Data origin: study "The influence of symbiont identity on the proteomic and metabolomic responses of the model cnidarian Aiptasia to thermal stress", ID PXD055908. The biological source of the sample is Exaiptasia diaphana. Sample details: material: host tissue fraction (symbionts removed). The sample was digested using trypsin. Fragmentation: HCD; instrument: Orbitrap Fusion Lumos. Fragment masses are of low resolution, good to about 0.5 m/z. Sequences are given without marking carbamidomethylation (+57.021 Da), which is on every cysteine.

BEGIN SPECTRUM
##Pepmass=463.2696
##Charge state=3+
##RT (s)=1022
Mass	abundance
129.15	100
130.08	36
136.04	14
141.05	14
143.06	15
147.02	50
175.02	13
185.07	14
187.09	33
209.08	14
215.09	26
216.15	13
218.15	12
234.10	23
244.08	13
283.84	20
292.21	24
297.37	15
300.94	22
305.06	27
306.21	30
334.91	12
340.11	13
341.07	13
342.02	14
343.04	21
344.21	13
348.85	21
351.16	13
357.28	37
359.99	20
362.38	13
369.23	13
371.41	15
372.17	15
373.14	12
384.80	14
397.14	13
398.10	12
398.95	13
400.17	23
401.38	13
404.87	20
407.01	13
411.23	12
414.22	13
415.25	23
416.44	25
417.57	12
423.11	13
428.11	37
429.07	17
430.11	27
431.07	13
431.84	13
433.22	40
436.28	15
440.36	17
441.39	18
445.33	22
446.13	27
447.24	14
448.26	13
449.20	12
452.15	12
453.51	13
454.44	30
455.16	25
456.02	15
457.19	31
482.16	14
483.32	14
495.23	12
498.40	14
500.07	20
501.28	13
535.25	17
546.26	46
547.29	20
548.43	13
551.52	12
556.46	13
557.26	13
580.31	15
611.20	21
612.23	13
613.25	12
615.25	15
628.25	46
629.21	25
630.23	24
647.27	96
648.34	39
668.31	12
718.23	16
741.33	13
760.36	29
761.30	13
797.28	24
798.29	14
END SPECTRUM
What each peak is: b2++ at 129.15; y1 at 147.02; y2 at 234.10; y3 at 305.06; y4 at 433.22; precursor-H2O+++ at 457.19; b4-H2O at 482.16; y5 at 546.26; y5 iso1 at 547.29; b6 at 628.25; y6 at 647.27; y6 iso1 at 648.34; b7 at 741.33; y7 at 760.36; y7 iso1 at 761.30
Assignment: KKDQGAITLQASK
Assignment confidence: very high
Elemental formula: C59H106N18O20
Calculated mass: 1386.7831 Da
Share of listed intensity explained: 29%
Bond coverage: 8 of 12
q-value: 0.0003
Organism: Exaiptasia diaphana
Observed mass: 1386.787 Da